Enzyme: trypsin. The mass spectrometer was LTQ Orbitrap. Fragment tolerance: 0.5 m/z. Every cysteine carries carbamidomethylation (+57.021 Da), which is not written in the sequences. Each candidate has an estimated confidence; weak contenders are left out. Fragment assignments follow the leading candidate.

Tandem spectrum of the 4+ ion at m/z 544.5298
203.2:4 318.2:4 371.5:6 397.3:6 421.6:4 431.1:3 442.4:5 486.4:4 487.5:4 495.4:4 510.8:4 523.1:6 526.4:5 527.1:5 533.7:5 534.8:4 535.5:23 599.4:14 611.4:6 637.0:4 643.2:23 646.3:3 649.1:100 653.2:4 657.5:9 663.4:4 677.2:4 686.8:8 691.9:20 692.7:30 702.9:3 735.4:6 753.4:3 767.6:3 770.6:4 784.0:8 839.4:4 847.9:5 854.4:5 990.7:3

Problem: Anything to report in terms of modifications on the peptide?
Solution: No reportable modification.

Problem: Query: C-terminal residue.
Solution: Lysine, i.e. K.

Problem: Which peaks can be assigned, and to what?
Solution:
- 767.6: y7
- 599.4: y12++
- 663.4: y14++ +GA
- 691.9: y15++ +G
- 735.4: y16++ +S
- 784.0: y17++ +P
- 847.9: y18++ +Q
- 649.1: y20+++ +IH
- 692.7: y21+++ +M
- 397.3: b7++
- 643.2: y20-H2O+++
- 203.2: a2

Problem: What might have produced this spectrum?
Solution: VMIHQPSGGASGQASDIAIHAK
Confidence: 0.99
Competing matches: none

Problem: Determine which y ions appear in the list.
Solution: y7, y12, y14, y15, y16, y17, y18, y20 and y21.

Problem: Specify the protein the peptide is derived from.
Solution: ATP-dependent Clp protease proteolytic subunit (Os04g0525600, Q0JBL5), residues 203 to 224; the same sequence is also encoded elsewhere (other genes: 2).

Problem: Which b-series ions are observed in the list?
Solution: b7.